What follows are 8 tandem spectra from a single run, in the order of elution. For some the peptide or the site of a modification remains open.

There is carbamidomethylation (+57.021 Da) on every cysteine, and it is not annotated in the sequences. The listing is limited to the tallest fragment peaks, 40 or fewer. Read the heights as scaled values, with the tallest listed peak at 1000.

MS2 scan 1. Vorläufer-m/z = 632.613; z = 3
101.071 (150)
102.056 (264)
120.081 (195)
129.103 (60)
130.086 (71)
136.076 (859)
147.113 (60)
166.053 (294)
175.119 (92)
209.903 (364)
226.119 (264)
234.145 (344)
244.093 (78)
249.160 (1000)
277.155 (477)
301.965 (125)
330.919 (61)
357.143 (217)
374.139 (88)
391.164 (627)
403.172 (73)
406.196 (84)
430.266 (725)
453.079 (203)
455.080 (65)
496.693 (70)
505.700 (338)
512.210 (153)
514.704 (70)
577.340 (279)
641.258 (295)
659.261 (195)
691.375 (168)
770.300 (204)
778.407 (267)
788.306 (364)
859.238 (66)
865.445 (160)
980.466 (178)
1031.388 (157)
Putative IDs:
- EDREEEQDSSNFPVSK, probability 99%
Ions assigned:
101.071 (150) [immonium Q]
102.056 (264) [a1]
120.081 (195) [immonium F]
129.103 (60) [y1-H2O]
130.086 (71) [y1-NH3]
136.076 (859) [?]
147.113 (60) [y1]
166.053 (294) [?]
175.119 (92) [?]
209.903 (364) [?]
226.119 (264) [?]
234.145 (344) [y2]
244.093 (78) [int(QD)]
249.160 (1000) [?]
277.155 (477) [?]
301.965 (125) [?]
330.919 (61) [?]
357.143 (217) [?]
374.139 (88) [?]
391.164 (627) [?]
403.172 (73) [?]
406.196 (84) [?]
430.266 (725) [y4]
453.079 (203) [?]
455.080 (65) [?]
496.693 (70) [?]
505.700 (338) [?]
512.210 (153) [b4-H2O]
514.704 (70) [?]
577.340 (279) [y5]
641.258 (295) [b5-H2O]
659.261 (195) [b5]
691.375 (168) [y6]
770.300 (204) [b6-H2O]
778.407 (267) [y7]
788.306 (364) [b6]
859.238 (66) [?]
865.445 (160) [y8]
980.466 (178) [y9]
1031.388 (157) [b8]

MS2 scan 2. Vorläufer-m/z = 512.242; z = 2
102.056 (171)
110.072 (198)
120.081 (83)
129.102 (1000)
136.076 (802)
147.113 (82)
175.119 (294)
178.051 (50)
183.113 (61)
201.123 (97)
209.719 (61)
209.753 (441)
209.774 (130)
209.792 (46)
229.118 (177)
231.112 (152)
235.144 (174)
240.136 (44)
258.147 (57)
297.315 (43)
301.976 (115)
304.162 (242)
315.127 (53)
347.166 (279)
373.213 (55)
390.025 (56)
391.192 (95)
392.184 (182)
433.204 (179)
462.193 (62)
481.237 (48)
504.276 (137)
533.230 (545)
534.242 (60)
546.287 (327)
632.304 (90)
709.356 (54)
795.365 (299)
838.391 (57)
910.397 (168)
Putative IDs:
- LDYVADGDR, probability 99%
Ions assigned:
102.056 (171) [?]
110.072 (198) [?]
120.081 (83) [?]
129.102 (1000) [?]
136.076 (802) [immonium Y]
147.113 (82) [?]
175.119 (294) [y1]
178.051 (50) [?]
183.113 (61) [?]
201.123 (97) [a2]
209.719 (61) [?]
209.753 (441) [?]
209.774 (130) [?]
209.792 (46) [?]
229.118 (177) [b2]
231.112 (152) [?]
235.144 (174) [?]
240.136 (44) [?]
258.147 (57) [?]
297.315 (43) [?]
301.976 (115) [?]
304.162 (242) [?]
315.127 (53) [?]
347.166 (279) [y3]
373.213 (55) [?]
390.025 (56) [?]
391.192 (95) [?]
392.184 (182) [b3]
433.204 (179) [?]
462.193 (62) [y4]
481.237 (48) [?]
504.276 (137) [?]
533.230 (545) [y5]
534.242 (60) [?]
546.287 (327) [?]
632.304 (90) [y6]
709.356 (54) [?]
795.365 (299) [y7]
838.391 (57) [?]
910.397 (168) [y8]

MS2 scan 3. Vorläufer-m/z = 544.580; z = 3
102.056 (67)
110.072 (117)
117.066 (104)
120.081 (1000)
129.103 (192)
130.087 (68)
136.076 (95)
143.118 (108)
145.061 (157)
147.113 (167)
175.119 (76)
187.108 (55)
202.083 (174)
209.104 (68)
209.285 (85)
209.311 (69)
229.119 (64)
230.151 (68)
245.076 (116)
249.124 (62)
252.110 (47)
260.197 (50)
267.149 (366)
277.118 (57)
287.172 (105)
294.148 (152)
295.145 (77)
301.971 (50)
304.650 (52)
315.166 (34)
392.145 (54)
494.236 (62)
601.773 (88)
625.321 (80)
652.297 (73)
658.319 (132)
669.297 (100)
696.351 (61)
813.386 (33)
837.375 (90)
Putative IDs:
- FFEDVENVKDDM(ox)K, probability 90%
Ions assigned:
102.056 (67) [immonium E]
110.072 (117) [?]
117.066 (104) [?]
120.081 (1000) [immonium F]
129.103 (192) [y1-H2O]
130.087 (68) [y1-NH3]
136.076 (95) [?]
143.118 (108) [?]
145.061 (157) [?]
147.113 (167) [y1]
175.119 (76) [?]
187.108 (55) [?]
202.083 (174) [?]
209.104 (68) [?]
209.285 (85) [?]
209.311 (69) [?]
229.119 (64) [int(VE)]
230.151 (68) [y2-CH4SO]
245.076 (116) [int(ED)]
249.124 (62) [?]
252.110 (47) [?]
260.197 (50) [?]
267.149 (366) [a2]
277.118 (57) [y2-NH3]
287.172 (105) [?]
294.148 (152) [y2]
295.145 (77) [b2]
301.971 (50) [?]
304.650 (52) [?]
315.166 (34) [?]
392.145 (54) [y3-NH3]
494.236 (62) [?]
601.773 (88) [?]
625.321 (80) [?]
652.297 (73) [y5]
658.319 (132) [?]
669.297 (100) [y11++]
696.351 (61) [?]
813.386 (33) [?]
837.375 (90) [?]

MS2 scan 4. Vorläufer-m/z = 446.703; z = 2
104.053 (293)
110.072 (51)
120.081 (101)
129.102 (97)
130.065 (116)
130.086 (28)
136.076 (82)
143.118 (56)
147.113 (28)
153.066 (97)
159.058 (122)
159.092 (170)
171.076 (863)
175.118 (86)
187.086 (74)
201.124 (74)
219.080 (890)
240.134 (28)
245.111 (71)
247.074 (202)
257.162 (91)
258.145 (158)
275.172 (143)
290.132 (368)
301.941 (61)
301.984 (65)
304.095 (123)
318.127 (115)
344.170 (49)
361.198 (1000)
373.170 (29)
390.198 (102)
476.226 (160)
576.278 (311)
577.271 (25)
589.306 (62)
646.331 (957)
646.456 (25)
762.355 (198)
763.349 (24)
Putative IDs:
- DMGLDWR, probability 98%
Ions assigned:
104.053 (293) [immonium M]
110.072 (51) [?]
120.081 (101) [?]
129.102 (97) [?]
130.065 (116) [?]
130.086 (28) [?]
136.076 (82) [?]
143.118 (56) [?]
147.113 (28) [?]
153.066 (97) [?]
159.058 (122) [?]
159.092 (170) [immonium W]
171.076 (863) [?]
175.118 (86) [y1]
187.086 (74) [?]
201.124 (74) [?]
219.080 (890) [a2]
240.134 (28) [?]
245.111 (71) [?]
247.074 (202) [b2]
257.162 (91) [?]
258.145 (158) [?]
275.172 (143) [?]
290.132 (368) [?]
301.941 (61) [?]
301.984 (65) [?]
304.095 (123) [b3]
318.127 (115) [?]
344.170 (49) [y2-NH3]
361.198 (1000) [y2]
373.170 (29) [?]
390.198 (102) [?]
476.226 (160) [y3]
576.278 (311) [?]
577.271 (25) [?]
589.306 (62) [y4]
646.331 (957) [y5]
646.456 (25) [?]
762.355 (198) [?]
763.349 (24) [?]

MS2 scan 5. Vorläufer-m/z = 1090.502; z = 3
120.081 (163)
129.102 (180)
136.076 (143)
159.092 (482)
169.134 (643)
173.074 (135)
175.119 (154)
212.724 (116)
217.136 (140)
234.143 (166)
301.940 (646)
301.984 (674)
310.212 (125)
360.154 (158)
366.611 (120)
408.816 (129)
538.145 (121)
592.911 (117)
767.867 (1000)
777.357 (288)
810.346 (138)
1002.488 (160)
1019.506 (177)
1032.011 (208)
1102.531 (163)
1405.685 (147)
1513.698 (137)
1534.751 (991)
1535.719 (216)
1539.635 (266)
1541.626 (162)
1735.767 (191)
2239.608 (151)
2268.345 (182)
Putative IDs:
- LMDYGFHGPTM(ox)SWPVPGTLM(ox)IEPTESESK, probability 80%
- LM(ox)DYGFHGPTMSWPVPGTLM(ox)IEPTESESK, probability 5%
Localization is not certain.
Ions assigned (first sequence):
120.081 (163) [immonium F]
129.102 (180) [y1-H2O]
136.076 (143) [immonium Y]
159.092 (482) [immonium W]
169.134 (643) [?]
173.074 (135) [?]
175.119 (154) [?]
212.724 (116) [?]
217.136 (140) [a2]
234.143 (166) [y2]
301.940 (646) [?]
301.984 (674) [?]
310.212 (125) [?]
360.154 (158) [b3]
366.611 (120) [?]
408.816 (129) [?]
538.145 (121) [?]
592.911 (117) [?]
767.867 (1000) [y14++]
777.357 (288) [y7]
810.346 (138) [?]
1002.488 (160) [y18++]
1019.506 (177) [y9]
1032.011 (208) [?]
1102.531 (163) [y10-CH4SO]
1405.685 (147) [?]
1513.698 (137) [?]
1534.751 (991) [y14]
1535.719 (216) [?]
1539.635 (266) [b13]
1541.626 (162) [?]
1735.767 (191) [b15]
2239.608 (151) [?]
2268.345 (182) [?]

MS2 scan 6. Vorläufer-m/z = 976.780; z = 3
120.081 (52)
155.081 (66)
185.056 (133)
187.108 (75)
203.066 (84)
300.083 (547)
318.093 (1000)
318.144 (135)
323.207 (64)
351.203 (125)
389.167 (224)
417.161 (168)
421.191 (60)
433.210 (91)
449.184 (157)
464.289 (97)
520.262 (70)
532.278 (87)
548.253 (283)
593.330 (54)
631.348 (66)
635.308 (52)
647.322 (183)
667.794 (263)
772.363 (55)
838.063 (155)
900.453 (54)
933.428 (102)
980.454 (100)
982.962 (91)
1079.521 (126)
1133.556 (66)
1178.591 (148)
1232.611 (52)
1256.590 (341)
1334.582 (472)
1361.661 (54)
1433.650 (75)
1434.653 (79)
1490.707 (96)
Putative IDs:
- DSDVPGYMVVGFEVVPCSFAHNGESTK, probability 90%
Ions assigned:
120.081 (52) [immonium F]
155.081 (66) [?]
185.056 (133) [b2-H2O]
187.108 (75) [?]
203.066 (84) [b2]
300.083 (547) [b3-H2O]
318.093 (1000) [b3]
318.144 (135) [int(PGY)]
323.207 (64) [?]
351.203 (125) [?]
389.167 (224) [a4]
417.161 (168) [b4]
421.191 (60) [?]
433.210 (91) [int(VGFE)]
449.184 (157) [int(PGYM)]
464.289 (97) [?]
520.262 (70) [?]
532.278 (87) [?]
548.253 (283) [int(PGYMV)]
593.330 (54) [?]
631.348 (66) [?]
635.308 (52) [?]
647.322 (183) [int(PGYMVV)]
667.794 (263) [y12++]
772.363 (55) [y7]
838.063 (155) [?]
900.453 (54) [?]
933.428 (102) [y17++]
980.454 (100) [?]
982.962 (91) [y18++]
1079.521 (126) [?]
1133.556 (66) [?]
1178.591 (148) [?]
1232.611 (52) [?]
1256.590 (341) [y23++]
1334.582 (472) [y12]
1361.661 (54) [?]
1433.650 (75) [y13]
1434.653 (79) [y13 13C]
1490.707 (96) [?]
Probably mixed in: PGPVIEEVNEEALMDAIK, charge 2, m/z 977.50; its peaks: b2 = 155.081, b4 = 351.203, b5 = 464.289, b6 = 593.330, y10 = 1133.556, y12 = 1361.661, y13 = 1490.707

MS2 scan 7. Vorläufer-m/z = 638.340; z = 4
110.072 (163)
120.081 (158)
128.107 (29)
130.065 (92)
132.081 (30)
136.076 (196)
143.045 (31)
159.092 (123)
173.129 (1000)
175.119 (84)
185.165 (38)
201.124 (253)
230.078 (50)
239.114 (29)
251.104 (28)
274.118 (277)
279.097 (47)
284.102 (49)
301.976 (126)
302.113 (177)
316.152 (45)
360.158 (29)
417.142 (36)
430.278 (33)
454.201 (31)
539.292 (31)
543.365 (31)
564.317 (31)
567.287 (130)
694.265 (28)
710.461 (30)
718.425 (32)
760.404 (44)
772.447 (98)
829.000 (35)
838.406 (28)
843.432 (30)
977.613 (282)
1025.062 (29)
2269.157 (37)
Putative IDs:
- SIDWDNYITNTHIPGLITHVLK, probability 90%
Ions assigned:
110.072 (163) [immonium H]
120.081 (158) [?]
128.107 (29) [?]
130.065 (92) [?]
132.081 (30) [?]
136.076 (196) [immonium Y]
143.045 (31) [?]
159.092 (123) [immonium W]
173.129 (1000) [a2]
175.119 (84) [?]
185.165 (38) [?]
201.124 (253) [b2]
230.078 (50) [int(DN)]
239.114 (29) [int(TH)]
251.104 (28) [?]
274.118 (277) [int(DW-CO)]
279.097 (47) [?]
284.102 (49) [?]
301.976 (126) [?]
302.113 (177) [int(DW)]
316.152 (45) [b3]
360.158 (29) [?]
417.142 (36) [int(DWD)]
430.278 (33) [?]
454.201 (31) [?]
539.292 (31) [?]
543.365 (31) [?]
564.317 (31) [?]
567.287 (130) [?]
694.265 (28) [?]
710.461 (30) [y6]
718.425 (32) [?]
760.404 (44) [?]
772.447 (98) [y14++]
829.000 (35) [y15++]
838.406 (28) [?]
843.432 (30) [?]
977.613 (282) [y9]
1025.062 (29) [y18++]
2269.157 (37) [?]

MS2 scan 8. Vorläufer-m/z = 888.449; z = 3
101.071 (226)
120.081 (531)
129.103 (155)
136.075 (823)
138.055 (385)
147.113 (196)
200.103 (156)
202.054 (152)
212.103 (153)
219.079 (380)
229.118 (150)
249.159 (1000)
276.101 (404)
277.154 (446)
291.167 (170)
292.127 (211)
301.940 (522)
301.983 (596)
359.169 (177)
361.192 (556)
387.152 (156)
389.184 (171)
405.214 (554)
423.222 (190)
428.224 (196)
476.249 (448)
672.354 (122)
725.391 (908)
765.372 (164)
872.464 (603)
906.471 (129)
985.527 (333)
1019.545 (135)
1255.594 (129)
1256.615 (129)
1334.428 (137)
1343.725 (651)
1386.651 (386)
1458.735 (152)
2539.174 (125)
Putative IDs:
- LYQAVDAAEMLDPNFLFPSLHSGK, probability 90%
Ions assigned:
101.071 (226) [immonium Q]
120.081 (531) [immonium F]
129.103 (155) [y1-H2O]
136.075 (823) [immonium Y]
138.055 (385) [?]
147.113 (196) [y1]
200.103 (156) [int(QA)]
202.054 (152) [?]
212.103 (153) [int(PN)]
219.079 (380) [?]
229.118 (150) [int(LD)]
249.159 (1000) [a2]
276.101 (404) [?]
277.154 (446) [b2]
291.167 (170) [y3]
292.127 (211) [int(YQ)]
301.940 (522) [?]
301.983 (596) [?]
359.169 (177) [int(PNF)]
361.192 (556) [?]
387.152 (156) [int(DAAE)]
389.184 (171) [?]
405.214 (554) [b3]
423.222 (190) [?]
428.224 (196) [y4]
476.249 (448) [b4]
672.354 (122) [y12++]
725.391 (908) [y7]
765.372 (164) [?]
872.464 (603) [y8]
906.471 (129) [?]
985.527 (333) [?]
1019.545 (135) [?]
1255.594 (129) [?]
1256.615 (129) [?]
1334.428 (137) [?]
1343.725 (651) [y12]
1386.651 (386) [?]
1458.735 (152) [y13]
2539.174 (125) [?]

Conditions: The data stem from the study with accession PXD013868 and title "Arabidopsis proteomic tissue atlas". Sample origin: Arabidopsis thaliana. Enzymatic digestion was performed using trypsin. Instrument: Q Exactive HF, HCD.